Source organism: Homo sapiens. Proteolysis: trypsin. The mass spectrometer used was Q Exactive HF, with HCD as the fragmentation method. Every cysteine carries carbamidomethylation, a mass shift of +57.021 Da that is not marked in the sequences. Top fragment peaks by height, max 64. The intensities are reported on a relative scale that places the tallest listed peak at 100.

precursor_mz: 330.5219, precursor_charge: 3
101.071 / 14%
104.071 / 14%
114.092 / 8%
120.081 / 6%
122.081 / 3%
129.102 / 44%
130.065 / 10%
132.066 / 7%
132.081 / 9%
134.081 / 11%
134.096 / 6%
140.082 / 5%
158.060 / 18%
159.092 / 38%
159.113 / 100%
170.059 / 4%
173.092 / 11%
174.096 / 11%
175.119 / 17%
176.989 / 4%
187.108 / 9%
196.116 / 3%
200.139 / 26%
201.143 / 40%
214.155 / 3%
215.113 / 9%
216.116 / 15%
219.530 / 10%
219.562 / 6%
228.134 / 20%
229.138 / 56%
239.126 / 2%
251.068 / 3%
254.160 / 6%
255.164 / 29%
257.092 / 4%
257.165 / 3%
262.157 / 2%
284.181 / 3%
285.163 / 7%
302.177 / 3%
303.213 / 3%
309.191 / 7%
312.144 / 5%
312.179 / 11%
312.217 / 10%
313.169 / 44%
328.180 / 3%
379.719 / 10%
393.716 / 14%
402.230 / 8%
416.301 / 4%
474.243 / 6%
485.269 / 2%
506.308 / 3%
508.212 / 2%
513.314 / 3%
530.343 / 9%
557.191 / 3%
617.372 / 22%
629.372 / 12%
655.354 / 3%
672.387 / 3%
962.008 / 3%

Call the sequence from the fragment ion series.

The neutral mass calculated from the precursor m/z 330.5219 and charge 3+ is 988.544 Da.

The y series goes from the C-terminus, and its starting value is water plus a proton (19.018):
y1 175.119: +156.101 = R
y2 303.213: +128.094 = K
y3 416.301: +113.088 = L/I
y4 530.343: +114.042 = N
y5 617.372: +87.029 = S
What is left from the last y ion to MH+: 372.18 = residues not identified by this step

Sequence with mass gaps: {372.18}SNLKR. Leu and Ile weigh the same, so both are written L.

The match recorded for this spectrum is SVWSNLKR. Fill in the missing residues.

372.18 Da is SVW, whose residues add up to 372.180.
Peptide mass: 988.545 Da (calculated).

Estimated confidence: 0.99
What each peak is: immonium W (159.092) | a2 (159.113) | y1 (175.119) | b2 (187.108) | y3-NH3 2+ (200.139) | y2 (303.213) | y5 2+ (309.191) | y6-NH3 2+ (393.716) | y6 2+ (402.230) | y3 (416.301) | y4-NH3 (513.314) | y4 (530.343) | y5 (617.372)